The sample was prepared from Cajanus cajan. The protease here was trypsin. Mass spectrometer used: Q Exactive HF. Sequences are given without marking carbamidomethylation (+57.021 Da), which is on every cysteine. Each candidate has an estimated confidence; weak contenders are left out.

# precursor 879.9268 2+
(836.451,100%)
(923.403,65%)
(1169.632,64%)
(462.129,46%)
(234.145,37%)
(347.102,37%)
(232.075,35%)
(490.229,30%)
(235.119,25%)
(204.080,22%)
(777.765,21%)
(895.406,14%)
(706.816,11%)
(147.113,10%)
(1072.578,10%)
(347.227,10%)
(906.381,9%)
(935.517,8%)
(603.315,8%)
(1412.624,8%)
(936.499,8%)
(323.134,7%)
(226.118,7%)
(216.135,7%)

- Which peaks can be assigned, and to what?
  y1: 147.113
a2: 204.080
y2-H2O: 216.135
b2: 232.075
y2: 234.145
internal-PH: 235.119
b3: 347.102
y3: 347.227
b4: 462.129
internal-PTYQ: 490.229
internal-PTYQI: 603.315
b12 2+: 706.816
y7: 836.451
a8: 895.406
b8-NH3: 906.381
b8: 923.403
y8: 935.517
y9: 1072.578
y10: 1169.632
b12: 1412.624

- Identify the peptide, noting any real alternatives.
  CADDKPHVPTYQISK
Match probability: 99%